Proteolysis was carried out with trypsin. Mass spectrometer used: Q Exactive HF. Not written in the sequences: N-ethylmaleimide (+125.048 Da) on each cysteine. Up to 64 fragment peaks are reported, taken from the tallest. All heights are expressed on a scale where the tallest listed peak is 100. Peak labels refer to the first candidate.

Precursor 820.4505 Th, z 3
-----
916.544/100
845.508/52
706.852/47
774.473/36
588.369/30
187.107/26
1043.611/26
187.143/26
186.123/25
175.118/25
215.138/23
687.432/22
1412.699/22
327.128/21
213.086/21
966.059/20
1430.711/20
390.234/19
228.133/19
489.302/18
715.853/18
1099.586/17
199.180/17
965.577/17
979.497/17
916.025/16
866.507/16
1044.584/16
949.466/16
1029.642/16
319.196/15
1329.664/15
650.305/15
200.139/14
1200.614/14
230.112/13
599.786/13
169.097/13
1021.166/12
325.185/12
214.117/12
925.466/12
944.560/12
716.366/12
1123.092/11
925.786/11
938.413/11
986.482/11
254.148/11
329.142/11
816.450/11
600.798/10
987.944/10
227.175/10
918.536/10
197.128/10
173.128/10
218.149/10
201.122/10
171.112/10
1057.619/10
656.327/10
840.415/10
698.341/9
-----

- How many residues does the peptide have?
  Residues: 23.

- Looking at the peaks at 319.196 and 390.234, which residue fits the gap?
  The interval measures 71.038 and matches alanine (A), residue mass 71.037.

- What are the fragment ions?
  218.15 y(2); 319.20 y(3); 390.23 y(4); 489.30 y(5); 588.37 y(6); 687.43 y(7); 774.47 y(8); 845.51 y(9); 916.54 y(10); 1029.64 y(11); 1123.09 y(21)++; 215.14 b(2); 1099.59 b(9); 1200.61 b(10); 1329.66 b(11); 1430.71 b(12); 715.85 b(12)++; 200.14 y(2)-H2O; 201.12 y(2)-NH3; 187.11 y(4)-NH3++; 197.13 b(2)-H2O; 325.19 b(3)-H2O; 656.33 b(11)-H2O++; 1412.70 b(12)-H2O; 706.85 b(12)-H2O++; 187.14 a(2); 171.11 internal VA; 230.11 internal TQ

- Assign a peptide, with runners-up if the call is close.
  ITQETLRQETETIAASVVVATAK
Assignment confidence: 0.99

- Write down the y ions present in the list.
  y2, y3, y4, y5, y6, y7, y8, y9, y10, y11 and y21.

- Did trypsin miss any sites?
  The chain stayed uncut after R7, which makes 1.

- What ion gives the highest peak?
  m/z 916.544 represents y(10), namely the last 10 residues (AASVVVATAK), charge 1+.

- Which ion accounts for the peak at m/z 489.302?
  The ion at m/z 489.302 is y(5), corresponding to the last 5 residues (VATAK), charge 1+.